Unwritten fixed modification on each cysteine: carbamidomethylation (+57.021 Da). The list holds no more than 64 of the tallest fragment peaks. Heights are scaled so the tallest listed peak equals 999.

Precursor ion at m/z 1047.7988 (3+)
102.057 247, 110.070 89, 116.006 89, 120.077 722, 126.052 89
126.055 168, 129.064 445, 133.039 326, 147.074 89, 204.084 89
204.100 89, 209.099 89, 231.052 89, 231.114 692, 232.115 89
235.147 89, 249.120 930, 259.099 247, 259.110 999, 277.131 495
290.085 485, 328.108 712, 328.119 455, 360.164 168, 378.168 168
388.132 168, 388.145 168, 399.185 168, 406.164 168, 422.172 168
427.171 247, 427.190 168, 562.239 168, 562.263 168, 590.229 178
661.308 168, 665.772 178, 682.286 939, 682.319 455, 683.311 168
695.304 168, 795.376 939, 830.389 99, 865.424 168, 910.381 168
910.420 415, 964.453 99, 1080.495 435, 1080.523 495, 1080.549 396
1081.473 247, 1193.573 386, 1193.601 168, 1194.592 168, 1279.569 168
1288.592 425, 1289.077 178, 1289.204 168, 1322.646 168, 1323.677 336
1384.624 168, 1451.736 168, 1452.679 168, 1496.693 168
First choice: EFECPDDVYVLDHAEEIGIDLPYSCR (confidence 90%)
Mods: only the fixed ones
Molecular formula: C137H201N33O48S2
Theoretical neutral mass: 3140.3743 Da
Intensity explained: 44%
Bonds covered: 11 of 25
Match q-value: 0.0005
Peak annotations: a1 102.057 | immonium H 110.070 | a2 249.120 | b2-H2O 259.110 | internal-PDD 328.119 | a3 378.168 | b3-H2O 388.145 | b3 406.164 | y3 422.172 | internal-PDDV 427.190 | y5 682.286 | y6 795.376 | y14++ 830.389 | b15++ 910.381 | y7 910.420 | y9 1080.523 | y10 1193.601 | y10 isotope 1194.592 | y22-H2O++ 1279.569 | y22++ 1288.592 | y22++ isotope 1289.077 | y11 1322.646 | y12 1451.736

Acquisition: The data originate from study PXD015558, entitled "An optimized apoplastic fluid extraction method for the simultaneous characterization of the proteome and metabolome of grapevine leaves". Species of origin: Vitis vinifera. Apoplastic fluid from vacuum-infiltrated leaves; proteins precipitated with ammonium acetate in methanol, separated by 1D gel into two fractions, in-gel trypsin digestion; nanoLC425 Eksigent coupled to a TripleTOF 6600, search against NCBI Vitis vinifera. Experimental condition: material: leaf apoplastic fluid; extract: apoplastic proteins, methanol/ammonium acetate precipitated, in-gel trypsin digest. Protease used: trypsin. The instrument in this experiment was TripleTOF 6600.